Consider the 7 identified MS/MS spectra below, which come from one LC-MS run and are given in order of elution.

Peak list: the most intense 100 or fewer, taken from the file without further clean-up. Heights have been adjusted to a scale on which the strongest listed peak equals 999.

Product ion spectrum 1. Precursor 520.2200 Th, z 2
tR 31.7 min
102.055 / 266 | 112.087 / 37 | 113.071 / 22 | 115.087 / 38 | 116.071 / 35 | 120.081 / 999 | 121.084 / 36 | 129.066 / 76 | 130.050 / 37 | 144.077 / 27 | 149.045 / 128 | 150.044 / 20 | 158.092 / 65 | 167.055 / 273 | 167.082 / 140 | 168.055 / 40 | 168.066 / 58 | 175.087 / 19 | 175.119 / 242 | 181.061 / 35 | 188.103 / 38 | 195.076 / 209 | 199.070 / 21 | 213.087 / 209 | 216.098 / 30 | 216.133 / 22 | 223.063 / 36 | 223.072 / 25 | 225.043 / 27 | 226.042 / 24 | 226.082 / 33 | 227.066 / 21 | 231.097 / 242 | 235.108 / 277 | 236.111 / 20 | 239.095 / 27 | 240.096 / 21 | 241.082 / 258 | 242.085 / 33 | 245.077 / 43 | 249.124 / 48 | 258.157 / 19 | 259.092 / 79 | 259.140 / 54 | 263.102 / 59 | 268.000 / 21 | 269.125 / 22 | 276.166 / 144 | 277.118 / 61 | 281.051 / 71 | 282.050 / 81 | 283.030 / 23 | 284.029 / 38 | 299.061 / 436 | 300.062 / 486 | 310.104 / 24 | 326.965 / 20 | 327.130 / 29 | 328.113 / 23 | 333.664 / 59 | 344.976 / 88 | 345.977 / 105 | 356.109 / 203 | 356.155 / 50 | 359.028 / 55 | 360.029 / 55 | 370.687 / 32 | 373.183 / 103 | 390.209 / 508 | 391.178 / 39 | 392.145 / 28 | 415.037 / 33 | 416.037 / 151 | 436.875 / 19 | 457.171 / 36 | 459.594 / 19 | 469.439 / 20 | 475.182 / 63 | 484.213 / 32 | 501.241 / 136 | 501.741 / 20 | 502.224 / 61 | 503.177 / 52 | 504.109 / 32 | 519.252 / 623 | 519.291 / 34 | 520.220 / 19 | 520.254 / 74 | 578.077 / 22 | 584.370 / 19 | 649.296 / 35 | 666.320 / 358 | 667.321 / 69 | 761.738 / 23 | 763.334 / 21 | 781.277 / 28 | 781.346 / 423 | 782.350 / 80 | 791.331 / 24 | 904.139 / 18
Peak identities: 175.119 y1, 276.166 y2, 390.209 y3, 666.320 y5, 333.664 y5^2, 781.346 y6, 391.178 y6^2, 259.092 b2, 158.092 y1-17, 258.157 y2-18, 259.140 y2-17, 373.183 y3-17, 501.241 y4-18, 502.224 y4-17, 649.296 y5-17, 763.334 y6-18, 241.082 b2-18, 356.109 b3-18, 503.177 b4-18, 102.055 a1, 231.097 a2, 520.220 p^2, 188.103 int(NT-28), 216.098 int(NT), 227.066 int(ED-18), 235.108 int(DF-28), 245.077 int(ED), 249.124 int(FE-28), 263.102 int(DF), 277.118 int(FE), 392.145 int(EDF), 112.087 Imm-R-17, 120.081 Imm-F, 121.084 Imm-F isotope, 236.111 int(DF-28) isotope, 242.085 b2-18 isotope, 667.321 y5 isotope, 782.350 y6 isotope
Assignment: EEDFENTR
Estimated confidence: very strong, 99%

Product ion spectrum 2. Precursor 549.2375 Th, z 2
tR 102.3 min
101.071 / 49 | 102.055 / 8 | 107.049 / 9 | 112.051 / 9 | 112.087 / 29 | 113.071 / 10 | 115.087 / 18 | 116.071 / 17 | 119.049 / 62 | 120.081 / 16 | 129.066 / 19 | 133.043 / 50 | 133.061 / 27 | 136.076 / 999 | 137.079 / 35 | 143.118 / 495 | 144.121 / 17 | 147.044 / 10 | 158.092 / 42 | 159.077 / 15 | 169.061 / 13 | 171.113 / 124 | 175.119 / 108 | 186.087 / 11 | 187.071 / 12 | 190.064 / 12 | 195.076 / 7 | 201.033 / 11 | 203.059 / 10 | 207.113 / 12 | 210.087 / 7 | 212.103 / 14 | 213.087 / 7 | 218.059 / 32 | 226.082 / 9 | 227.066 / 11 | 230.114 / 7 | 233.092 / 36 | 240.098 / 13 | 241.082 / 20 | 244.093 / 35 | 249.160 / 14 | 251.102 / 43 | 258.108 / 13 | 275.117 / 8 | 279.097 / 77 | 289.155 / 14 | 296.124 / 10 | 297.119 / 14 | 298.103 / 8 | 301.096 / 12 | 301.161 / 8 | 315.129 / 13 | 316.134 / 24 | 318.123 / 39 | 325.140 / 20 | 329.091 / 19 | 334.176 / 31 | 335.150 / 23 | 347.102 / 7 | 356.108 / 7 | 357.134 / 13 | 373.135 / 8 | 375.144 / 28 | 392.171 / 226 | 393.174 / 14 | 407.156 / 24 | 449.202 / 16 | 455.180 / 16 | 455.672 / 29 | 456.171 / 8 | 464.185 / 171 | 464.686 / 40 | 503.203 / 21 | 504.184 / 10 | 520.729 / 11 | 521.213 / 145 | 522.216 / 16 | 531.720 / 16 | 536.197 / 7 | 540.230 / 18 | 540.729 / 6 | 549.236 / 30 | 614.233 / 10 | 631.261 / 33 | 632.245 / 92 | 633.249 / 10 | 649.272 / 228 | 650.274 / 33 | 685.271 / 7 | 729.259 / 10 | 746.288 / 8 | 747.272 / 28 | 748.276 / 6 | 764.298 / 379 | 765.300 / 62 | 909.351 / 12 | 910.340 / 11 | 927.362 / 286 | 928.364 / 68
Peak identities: 175.119 y1, 335.150 y2, 392.171 y3, 521.213 y4, 649.272 y5, 325.140 y5^2, 764.298 y6, 927.362 y7, 464.185 y7^2, 520.729 y8^2, 171.113 b2, 334.176 b3, 449.202 b4, 158.092 y1-17, 318.123 y2-17, 375.144 y3-17, 503.203 y4-18, 504.184 y4-17, 631.261 y5-18, 632.245 y5-17, 316.134 y5-18^2, 747.272 y6-17, 909.351 y7-18, 910.340 y7-17, 455.180 y7-18^2, 455.672 y7-17^2, 143.118 a2, 540.230 p-18^2, 549.236 p^2, 159.077 int(EG-28), 169.061 int(EG-18), 187.071 int(EG), 190.064 int(GC(+57.02)-28), 218.059 int(GC(+57.02)), 230.114 int(QE-28), 240.098 int(QE-18), 244.093 int(DQ), 251.102 int(YD-28), 258.108 int(QE), 279.097 int(YD), 297.119 int(QEG-18), 315.129 int(QEG), 329.091 int(EGC(+57.02)-18), 347.102 int(EGC(+57.02)), 373.135 int(DQE), 407.156 int(YDQ), 536.197 int(YDQE), 101.071 Imm-Q, 102.055 Imm-E, 112.087 Imm-R-17, 133.043 Imm-C(cam), 136.076 Imm-Y, 137.079 Imm-Y isotope, 144.121 a2 isotope, 393.174 y3 isotope, 456.171 y7-17^2 isotope, 464.686 y7^2 isotope, 522.216 y4 isotope, 540.729 p-18^2 isotope, 633.249 y5-17 isotope, 650.274 y5 isotope, 748.276 y6-17 isotope, 765.300 y6 isotope, 928.364 y7 isotope
Assignment: GLYDQEGC(+57.02)R
Estimated confidence: very strong, 99%

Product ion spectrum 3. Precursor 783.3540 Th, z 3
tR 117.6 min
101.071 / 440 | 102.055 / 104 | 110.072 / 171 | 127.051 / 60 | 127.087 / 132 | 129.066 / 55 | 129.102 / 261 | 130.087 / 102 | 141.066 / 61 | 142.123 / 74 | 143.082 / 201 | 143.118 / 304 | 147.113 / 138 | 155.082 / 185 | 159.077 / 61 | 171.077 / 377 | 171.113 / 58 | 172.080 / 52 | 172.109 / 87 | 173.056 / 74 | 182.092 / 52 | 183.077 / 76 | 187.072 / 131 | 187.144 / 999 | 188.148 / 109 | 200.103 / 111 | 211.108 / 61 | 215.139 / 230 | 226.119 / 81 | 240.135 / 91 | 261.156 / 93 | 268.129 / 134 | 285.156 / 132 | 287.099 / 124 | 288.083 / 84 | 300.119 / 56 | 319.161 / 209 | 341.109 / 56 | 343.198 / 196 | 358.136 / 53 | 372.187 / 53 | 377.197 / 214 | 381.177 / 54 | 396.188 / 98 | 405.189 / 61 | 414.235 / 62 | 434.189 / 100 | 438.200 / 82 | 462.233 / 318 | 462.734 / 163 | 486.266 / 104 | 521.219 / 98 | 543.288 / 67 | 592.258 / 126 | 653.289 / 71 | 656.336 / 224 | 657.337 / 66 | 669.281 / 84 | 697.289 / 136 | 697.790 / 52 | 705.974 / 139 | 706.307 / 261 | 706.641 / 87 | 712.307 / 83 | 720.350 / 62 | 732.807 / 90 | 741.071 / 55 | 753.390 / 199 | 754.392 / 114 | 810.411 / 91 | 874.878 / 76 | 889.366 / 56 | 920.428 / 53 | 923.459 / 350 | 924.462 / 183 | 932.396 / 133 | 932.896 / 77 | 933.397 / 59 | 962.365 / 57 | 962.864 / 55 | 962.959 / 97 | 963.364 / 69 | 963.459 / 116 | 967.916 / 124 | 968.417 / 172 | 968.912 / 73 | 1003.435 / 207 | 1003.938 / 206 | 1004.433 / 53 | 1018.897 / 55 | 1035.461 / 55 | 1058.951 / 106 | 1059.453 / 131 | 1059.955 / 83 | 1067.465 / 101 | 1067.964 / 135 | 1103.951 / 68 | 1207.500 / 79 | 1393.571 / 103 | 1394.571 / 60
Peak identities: 147.113 y1, 319.161 y3, 434.189 y4, 521.219 y5, 592.258 y6, 720.350 y7, 920.428 y9, 1035.461 y10, 1207.500 y12, 1393.571 y14, 697.289 y14^2, 732.807 y15^2, 874.878 y18^2, 932.396 y19^2, 967.916 y20^2, 1003.435 y21^2, 1067.465 y22^2, 215.139 b2, 343.198 b3, 414.235 b4, 129.102 y1-18, 130.087 y1-17, 1058.951 y22-17^2, 187.144 a2, 285.156 int(GNL), 287.099 int(DGN), 288.083 int(GDD), 358.136 int(ADGN), 101.071 Imm-Q, 102.055 Imm-E, 188.148 a2 isotope, 697.790 y14^2 isotope, 932.896 y19^2 isotope, 933.397 y19^2 2nd isotope, 968.417 y20^2 isotope, 968.912 y20^2 2nd isotope, 1003.938 y21^2 isotope, 1004.433 y21^2 2nd isotope, 1059.453 y22-17^2 isotope, 1059.955 y22-17^2 2nd isotope, 1067.964 y22^2 isotope, 1394.571 y14 isotope
Assignment: TIQAADGNLAGEGDDAEKASDGDK
Estimated confidence: very strong, 99%

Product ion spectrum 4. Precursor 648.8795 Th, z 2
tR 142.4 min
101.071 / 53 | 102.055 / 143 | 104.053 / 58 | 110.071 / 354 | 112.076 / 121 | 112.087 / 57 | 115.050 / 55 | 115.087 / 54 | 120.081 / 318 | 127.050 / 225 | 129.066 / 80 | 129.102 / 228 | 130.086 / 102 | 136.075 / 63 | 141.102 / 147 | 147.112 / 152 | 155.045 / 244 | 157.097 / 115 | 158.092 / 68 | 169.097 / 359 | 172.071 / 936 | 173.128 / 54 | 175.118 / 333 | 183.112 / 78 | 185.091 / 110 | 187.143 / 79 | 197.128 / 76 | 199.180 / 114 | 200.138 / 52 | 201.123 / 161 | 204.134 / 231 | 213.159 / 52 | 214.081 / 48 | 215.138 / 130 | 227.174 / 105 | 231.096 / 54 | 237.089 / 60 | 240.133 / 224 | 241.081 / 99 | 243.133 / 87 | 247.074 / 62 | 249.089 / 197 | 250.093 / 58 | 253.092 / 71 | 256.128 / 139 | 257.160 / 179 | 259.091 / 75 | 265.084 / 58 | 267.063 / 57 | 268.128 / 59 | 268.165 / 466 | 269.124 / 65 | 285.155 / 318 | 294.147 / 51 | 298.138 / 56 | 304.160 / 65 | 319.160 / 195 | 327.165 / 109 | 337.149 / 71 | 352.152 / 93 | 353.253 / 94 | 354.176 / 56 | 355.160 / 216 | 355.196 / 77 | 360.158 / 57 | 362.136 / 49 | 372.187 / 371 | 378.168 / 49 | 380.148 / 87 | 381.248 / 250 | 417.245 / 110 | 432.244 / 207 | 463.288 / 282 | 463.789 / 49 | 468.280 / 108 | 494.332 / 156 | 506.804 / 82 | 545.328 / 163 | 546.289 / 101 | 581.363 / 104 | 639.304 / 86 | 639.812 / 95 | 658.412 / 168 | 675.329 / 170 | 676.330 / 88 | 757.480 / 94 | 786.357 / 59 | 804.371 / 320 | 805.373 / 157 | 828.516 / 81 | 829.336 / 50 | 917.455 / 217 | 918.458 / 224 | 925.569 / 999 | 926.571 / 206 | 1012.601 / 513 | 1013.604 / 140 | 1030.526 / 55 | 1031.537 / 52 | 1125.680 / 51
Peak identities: 147.112 y1, 204.134 y2, 319.160 y3, 432.244 y4, 545.328 y5, 658.412 y6, 757.480 y7, 828.516 y8, 925.569 y9, 463.288 y9^2, 1012.601 y10, 506.804 y10^2, 1125.680 y11, 172.071 b2, 285.155 b3, 372.187 b4, 129.102 y1-18, 130.086 y1-17, 155.045 b2-17, 268.128 b3-17, 354.176 b4-18, 355.160 b4-17, 257.160 a3, 256.128 int(SPA), 268.165 int(PAV), 355.196 int(SPAV), 381.248 int(PAVL), 494.332 int(PAVLI), 463.789 y9^2 isotope, 926.571 y9 isotope, 1013.604 y10 isotope
Assignment: GNISPAVLIIDGK
Estimated confidence: very strong, 99%

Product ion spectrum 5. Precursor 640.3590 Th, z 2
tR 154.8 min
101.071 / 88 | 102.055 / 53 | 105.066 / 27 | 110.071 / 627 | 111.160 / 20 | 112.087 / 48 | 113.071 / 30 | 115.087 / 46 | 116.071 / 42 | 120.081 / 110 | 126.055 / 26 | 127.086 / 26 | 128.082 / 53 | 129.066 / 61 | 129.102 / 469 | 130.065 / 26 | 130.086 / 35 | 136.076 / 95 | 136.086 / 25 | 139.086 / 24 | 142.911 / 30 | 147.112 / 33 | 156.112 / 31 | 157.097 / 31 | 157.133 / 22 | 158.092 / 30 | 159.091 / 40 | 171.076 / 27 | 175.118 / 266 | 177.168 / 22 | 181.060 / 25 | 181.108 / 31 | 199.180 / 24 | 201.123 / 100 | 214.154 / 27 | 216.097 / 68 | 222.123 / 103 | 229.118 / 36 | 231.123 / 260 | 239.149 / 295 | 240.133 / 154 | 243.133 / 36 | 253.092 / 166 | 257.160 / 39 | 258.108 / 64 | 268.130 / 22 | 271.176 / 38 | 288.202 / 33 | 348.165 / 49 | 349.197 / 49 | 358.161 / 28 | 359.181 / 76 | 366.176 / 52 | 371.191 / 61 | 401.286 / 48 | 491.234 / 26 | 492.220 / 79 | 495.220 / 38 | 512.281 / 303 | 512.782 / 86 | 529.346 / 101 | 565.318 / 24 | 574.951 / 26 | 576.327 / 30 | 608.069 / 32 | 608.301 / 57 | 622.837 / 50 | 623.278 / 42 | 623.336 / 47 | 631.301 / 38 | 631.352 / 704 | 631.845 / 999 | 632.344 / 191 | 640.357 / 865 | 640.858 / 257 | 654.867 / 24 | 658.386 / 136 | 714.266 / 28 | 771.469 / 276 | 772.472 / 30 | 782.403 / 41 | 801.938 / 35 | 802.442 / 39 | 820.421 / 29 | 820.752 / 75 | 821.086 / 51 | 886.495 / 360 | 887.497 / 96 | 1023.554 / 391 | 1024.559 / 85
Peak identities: 175.118 y1, 288.202 y2, 401.286 y3, 529.346 y4, 658.386 y5, 771.469 y6, 886.495 y7, 1023.554 y8, 512.281 y8^2, 576.327 y9^2, 257.160 b2, 158.092 y1-17, 271.176 y2-17, 239.149 b2-18, 240.133 b2-17, 491.234 b4-18, 492.220 b4-17, 101.071 a1, 631.352 p-18^2, 631.845 p-17^2, 640.357 p^2, 201.123 int(DI-28), 229.118 int(DI), 243.133 int(IE), 253.092 int(HD), 258.108 int(EQ), 358.161 int(DIE), 366.176 int(HDI), 371.191 int(IEQ), 495.220 int(HDIE), 102.055 Imm-E, 110.071 Imm-H, 112.087 Imm-R-17, 512.782 y8^2 isotope, 632.344 p-17^2 isotope, 640.858 p^2 isotope, 772.472 y6 isotope, 887.497 y7 isotope, 1024.559 y8 isotope
Assignment: QKHDIEQILR
Estimated confidence: very strong, 99%

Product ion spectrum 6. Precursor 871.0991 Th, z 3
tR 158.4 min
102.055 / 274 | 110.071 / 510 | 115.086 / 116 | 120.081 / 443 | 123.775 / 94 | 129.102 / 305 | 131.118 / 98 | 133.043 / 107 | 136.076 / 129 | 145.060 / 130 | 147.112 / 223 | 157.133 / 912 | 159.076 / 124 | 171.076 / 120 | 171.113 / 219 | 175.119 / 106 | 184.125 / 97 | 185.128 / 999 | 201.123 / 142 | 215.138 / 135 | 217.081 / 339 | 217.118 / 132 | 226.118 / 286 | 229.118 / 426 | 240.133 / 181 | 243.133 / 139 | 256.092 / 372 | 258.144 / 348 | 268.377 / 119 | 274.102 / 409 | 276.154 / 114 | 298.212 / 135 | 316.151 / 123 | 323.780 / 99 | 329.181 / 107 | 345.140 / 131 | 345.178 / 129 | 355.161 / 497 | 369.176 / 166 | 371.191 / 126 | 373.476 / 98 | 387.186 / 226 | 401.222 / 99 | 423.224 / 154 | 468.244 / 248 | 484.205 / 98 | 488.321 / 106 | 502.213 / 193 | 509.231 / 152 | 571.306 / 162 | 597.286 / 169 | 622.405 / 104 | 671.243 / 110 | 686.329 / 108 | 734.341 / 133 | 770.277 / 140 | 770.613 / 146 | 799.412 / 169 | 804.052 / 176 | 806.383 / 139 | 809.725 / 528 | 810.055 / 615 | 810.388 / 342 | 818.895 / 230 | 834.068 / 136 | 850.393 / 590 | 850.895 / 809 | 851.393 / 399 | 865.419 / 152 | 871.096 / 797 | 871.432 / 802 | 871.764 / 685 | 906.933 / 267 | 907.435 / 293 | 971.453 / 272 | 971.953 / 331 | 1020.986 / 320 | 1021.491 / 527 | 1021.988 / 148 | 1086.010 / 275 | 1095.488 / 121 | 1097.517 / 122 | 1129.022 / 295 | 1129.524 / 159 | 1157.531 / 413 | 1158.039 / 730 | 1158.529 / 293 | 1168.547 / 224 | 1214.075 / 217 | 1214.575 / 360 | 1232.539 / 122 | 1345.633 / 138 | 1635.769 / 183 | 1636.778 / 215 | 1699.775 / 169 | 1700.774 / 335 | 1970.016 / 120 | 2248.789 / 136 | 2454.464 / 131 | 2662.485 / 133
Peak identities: 147.112 y1, 276.154 y2, 1095.488 y9, 1232.539 y10, 1345.633 y11, 1699.775 y14, 850.393 y14^2, 906.933 y15^2, 971.453 y16^2, 1020.986 y17^2, 1129.022 y19^2, 1157.531 y20^2, 1214.075 y21^2, 809.725 y21^3, 185.128 b2, 298.212 b3, 571.306 b6, 799.412 b8, 129.102 y1-18, 258.144 y2-18, 387.186 y3-18, 1168.547 y10-64, 1635.769 y14-64, 157.133 a2, 865.419 p-17^3, 871.096 p^3, 256.092 int(GSE-18), 274.102 int(GSE), 316.151 int(SEV), 329.181 int(AIGS), 355.161 int(PQE), 371.191 int(QEL), 468.244 int(EIPQ), 509.231 int(ELHE), 734.341 int(PQELHE), 102.055 Imm-E, 110.071 Imm-H, 810.055 y21^3 isotope, 810.388 y21^3 2nd isotope, 850.895 y14^2 isotope, 851.393 y14^2 2nd isotope, 871.432 p^3 isotope, 871.764 p^3 2nd isotope, 907.435 y15^2 isotope, 971.953 y16^2 isotope, 1021.491 y17^2 isotope, 1021.988 y17^2 2nd isotope, 1129.524 y19^2 isotope, 1158.039 y20^2 isotope, 1214.575 y21^2 isotope, 1636.778 y14-64 isotope, 1700.774 y14 isotope
Assignment: IAIGSEVEIPQELHEAETM(+15.99)LEEK
Estimated confidence: very strong, 99%

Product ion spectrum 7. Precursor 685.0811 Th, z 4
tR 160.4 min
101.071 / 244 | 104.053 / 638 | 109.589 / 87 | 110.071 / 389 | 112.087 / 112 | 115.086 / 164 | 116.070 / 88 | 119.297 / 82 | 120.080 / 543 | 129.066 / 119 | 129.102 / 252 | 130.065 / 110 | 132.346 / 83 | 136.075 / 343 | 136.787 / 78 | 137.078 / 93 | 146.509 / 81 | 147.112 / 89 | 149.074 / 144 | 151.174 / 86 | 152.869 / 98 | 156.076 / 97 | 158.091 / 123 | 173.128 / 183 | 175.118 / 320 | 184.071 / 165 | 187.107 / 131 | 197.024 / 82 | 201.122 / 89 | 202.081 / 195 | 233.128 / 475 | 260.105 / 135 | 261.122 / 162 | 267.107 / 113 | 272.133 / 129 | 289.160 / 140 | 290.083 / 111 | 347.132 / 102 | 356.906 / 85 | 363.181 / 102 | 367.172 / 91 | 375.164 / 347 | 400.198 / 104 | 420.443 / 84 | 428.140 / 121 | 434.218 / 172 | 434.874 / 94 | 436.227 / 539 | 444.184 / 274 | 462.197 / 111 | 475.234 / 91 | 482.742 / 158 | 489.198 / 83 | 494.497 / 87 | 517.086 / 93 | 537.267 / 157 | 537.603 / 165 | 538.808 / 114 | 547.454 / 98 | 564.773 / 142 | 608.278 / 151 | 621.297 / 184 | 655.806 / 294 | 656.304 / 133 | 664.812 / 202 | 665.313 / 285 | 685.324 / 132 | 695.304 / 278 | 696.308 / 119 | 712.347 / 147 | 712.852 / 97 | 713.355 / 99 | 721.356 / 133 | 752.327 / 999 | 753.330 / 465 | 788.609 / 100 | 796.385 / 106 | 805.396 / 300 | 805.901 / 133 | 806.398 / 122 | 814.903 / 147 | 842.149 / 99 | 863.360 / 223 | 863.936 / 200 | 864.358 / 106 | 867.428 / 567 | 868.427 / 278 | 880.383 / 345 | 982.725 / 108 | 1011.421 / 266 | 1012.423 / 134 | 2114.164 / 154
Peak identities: 175.118 y1, 289.160 y2, 436.227 y3, 608.278 y5, 695.304 y6, 752.327 y7, 880.383 y8, 1011.421 y9, 363.181 b6^2, 796.385 b7, 867.428 b8, 434.218 b8^2, 482.742 b9^2, 621.297 b11^2, 664.812 b12^2, 721.356 b13^2, 863.936 b16^2, 158.091 y1-17, 272.133 y2-17, 863.360 y8-17, 655.806 b12-18^2, 712.347 b13-18^2, 805.396 b15-18^2, 173.128 int(SI-28), 184.071 int(NS-18), 187.107 int(VS), 201.122 int(SI), 202.081 int(NS), 233.128 int(PY-28), 260.105 int(MQ), 261.122 int(PY), 267.107 int(HE), 367.172 int(TQH), 375.164 int(PYN), 462.197 int(PYNS), 101.071 Imm-Q, 104.053 Imm-M, 110.071 Imm-H, 112.087 Imm-R-17, 120.080 Imm-F, 136.075 Imm-Y, 137.078 Imm-Y isotope, 656.304 b12-18^2 isotope, 665.313 b12^2 isotope, 696.308 y6 isotope, 712.852 b13-18^2 isotope, 713.355 b13-18^2 2nd isotope, 753.330 y7 isotope, 805.901 b15-18^2 isotope, 806.398 b15-18^2 2nd isotope, 864.358 y8-17 isotope, 868.427 b8 isotope, 1012.423 y9 isotope
Assignment: KTQHETAAPYNSIVSVMQGSGDFNR
Estimated confidence: very strong, 99%

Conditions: Source organism: Brugia malayi. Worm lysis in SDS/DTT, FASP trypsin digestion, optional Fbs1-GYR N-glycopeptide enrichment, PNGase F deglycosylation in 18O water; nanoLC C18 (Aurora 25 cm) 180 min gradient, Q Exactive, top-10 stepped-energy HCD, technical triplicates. The sample: material: whole worms; time: adult male; treatment: PNGase F deglycosylation in 18O water; extract: total tryptic peptides (no enrichment). Cleaved with trypsin. The spectra were recorded on Q Exactive.